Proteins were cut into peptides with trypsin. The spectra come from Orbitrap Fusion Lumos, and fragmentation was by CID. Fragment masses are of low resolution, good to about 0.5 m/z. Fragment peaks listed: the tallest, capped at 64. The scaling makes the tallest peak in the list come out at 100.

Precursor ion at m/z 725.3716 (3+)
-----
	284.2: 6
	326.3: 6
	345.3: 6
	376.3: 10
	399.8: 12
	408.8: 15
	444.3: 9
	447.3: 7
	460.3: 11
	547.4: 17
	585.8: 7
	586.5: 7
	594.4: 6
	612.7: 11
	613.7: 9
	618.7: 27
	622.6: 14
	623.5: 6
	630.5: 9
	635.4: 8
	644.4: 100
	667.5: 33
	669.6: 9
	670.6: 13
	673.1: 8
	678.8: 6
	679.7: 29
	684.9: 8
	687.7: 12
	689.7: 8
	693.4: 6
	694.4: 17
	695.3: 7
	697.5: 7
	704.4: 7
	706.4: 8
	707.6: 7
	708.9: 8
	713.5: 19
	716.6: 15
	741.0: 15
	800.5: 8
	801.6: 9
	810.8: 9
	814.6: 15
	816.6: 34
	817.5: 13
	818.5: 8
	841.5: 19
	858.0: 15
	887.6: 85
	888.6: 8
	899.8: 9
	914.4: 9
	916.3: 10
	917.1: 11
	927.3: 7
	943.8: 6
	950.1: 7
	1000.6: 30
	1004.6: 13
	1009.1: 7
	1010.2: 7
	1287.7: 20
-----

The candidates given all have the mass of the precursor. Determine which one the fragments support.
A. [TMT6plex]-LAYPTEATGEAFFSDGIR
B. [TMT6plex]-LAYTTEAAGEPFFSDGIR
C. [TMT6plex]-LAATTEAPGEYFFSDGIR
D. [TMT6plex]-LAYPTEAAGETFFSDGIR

[TMT6plex]-LAATTEAPGEYFFSDGIR, choice C. Matching the b and y ions to the spectrum gives 7 for A, 7 for B, 14 for C and 7 for D.

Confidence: confident
Fragment annotation: 345.3: y3 | 408.8: b6²⁺ | 460.3: y4 | 547.4: y5 | 586.5: b4 | 635.4: y11-H2O²⁺ | 644.4: y11²⁺ | 667.5: b11²⁺ | 669.6: b5-H2O | 679.7: y12²⁺ | 694.4: y6 | 695.3: y6 M+1 | 741.0: b12²⁺ | 814.6: b13²⁺ | 816.6: b6 | 817.5: b6 M+1 | 841.5: y7 | 858.0: b14²⁺ | 887.6: b7 | 888.6: b7 M+1 | 916.3: y17²⁺ | 1000.6: b17²⁺ | 1004.6: y8 | 1287.7: y11